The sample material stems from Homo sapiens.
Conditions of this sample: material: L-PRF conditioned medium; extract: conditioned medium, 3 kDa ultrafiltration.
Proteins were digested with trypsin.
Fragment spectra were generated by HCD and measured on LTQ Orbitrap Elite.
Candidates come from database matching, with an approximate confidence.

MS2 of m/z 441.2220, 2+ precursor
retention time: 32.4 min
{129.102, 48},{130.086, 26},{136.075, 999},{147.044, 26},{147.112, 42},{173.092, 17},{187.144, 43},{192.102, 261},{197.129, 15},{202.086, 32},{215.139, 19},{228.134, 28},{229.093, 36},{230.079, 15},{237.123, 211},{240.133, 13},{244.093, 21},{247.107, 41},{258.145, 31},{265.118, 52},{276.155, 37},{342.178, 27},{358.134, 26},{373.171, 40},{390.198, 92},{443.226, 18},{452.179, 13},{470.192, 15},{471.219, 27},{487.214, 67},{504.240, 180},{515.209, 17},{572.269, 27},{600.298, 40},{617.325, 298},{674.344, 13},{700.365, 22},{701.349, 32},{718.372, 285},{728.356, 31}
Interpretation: YTLNNEK
Confidence: 99%
Alternative assignments: n/a
Theoretical neutral mass: 880.4290 Da
Explained intensity: 85%
Bond coverage: 6 of 6
Protein match: Haptoglobin (HP, P00738)
Precursor neutral mass: 880.429 Da
Order taken from the database: none
Interpreted peaks: 129.102 [y1-H2O], 130.086 [y1-NH3], 136.075 [immonium Y], 147.112 [y1], 187.144 [internal-TL-CO], 197.129 [internal-TL-H2O], 215.139 [internal-TL], 228.134 [internal-LN], 229.093 [internal-NN], 237.123 [a2], 244.093 [internal-NE], 247.107 [b2-H2O], 258.145 [y2-H2O], 265.118 [b2], 276.155 [y2], 342.178 [internal-LNN], 358.134 [internal-NNE], 373.171 [y3-NH3], 390.198 [y3], 443.226 [internal-TLNN], 471.219 [internal-LNNE], 487.214 [y4-NH3], 504.240 [y4], 600.298 [y5-NH3], 617.325 [y5], 700.365 [y6-H2O], 701.349 [y6-NH3], 718.372 [y6]